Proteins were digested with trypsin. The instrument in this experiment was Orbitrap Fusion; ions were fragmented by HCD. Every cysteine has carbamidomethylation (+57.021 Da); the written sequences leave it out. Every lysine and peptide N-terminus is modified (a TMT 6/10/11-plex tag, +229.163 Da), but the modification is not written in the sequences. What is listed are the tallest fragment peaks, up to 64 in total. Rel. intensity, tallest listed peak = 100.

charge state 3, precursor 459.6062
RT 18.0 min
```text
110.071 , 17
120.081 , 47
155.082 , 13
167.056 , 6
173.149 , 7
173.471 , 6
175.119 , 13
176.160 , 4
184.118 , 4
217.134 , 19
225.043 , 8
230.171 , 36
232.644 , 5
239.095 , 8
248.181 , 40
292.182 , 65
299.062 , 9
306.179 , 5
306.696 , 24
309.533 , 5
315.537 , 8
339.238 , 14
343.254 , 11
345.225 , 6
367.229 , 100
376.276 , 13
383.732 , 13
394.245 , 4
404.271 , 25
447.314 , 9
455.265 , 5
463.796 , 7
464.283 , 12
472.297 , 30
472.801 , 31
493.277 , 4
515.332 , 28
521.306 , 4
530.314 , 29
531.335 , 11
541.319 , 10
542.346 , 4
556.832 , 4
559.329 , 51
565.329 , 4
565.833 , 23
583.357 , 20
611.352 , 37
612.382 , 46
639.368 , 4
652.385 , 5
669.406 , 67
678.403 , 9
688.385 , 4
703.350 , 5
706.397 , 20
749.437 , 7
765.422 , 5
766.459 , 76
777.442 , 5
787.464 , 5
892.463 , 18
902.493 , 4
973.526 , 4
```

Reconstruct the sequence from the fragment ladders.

The neutral mass is 1375.797 Da for the 3+ precursor at m/z 459.6062.

Series: y; read from: C-terminus; start: water plus a proton (19.018):
y1 175.119: +156.101 = R
y3 345.225: +170.106 = possibly A + V, or G + L/I
y5 515.332: +170.107 = possibly A + V, or G + L/I
y6 612.382: +97.050 = P
y7 669.406: +57.024 = G
y8 766.459: +97.053 = P
Last y ion to MH+: 610.35 = an open gap

Series: b; read from: N-terminus; start: a proton (1.007):
b1 367.229: +366.222 = H with the terminal +229.16
b2 464.283: +97.054 = P
b3 611.352: +147.069 = F
b5 765.422: +154.070 = possibly G + P

Reading, N- to C-terminus: HPFPGP[170.107 Da][170.106 Da]R (unresolved stretches are given as masses).

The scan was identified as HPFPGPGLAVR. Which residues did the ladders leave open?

GL weighs 170.106, for the gap of 170.107.
AV weighs 170.106, for the gap of 170.106.
Its calculated mass is 1375.793 Da, and the precursor gives 1375.797.

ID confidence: confident
Identified fragments: 110.071 Imm-H | 120.081 Imm-F | 155.082 int(PG) | 175.119 y1+ | 184.118 b1++ | 230.171 whole tag | 232.644 b2++ | 306.179 b3++ | 306.696 y6++ | 339.238 a1+ | 345.225 y3+ | 367.229 b1+ | 383.732 y8++ | 464.283 b2+ | 493.277 int(PGPGLA) | 515.332 y5+ | 583.357 a3+ | 611.352 b3+ | 612.382 y6+ | 669.406 y7+ | 749.437 y8-NH3+ | 765.422 b5+ | 766.459 y8+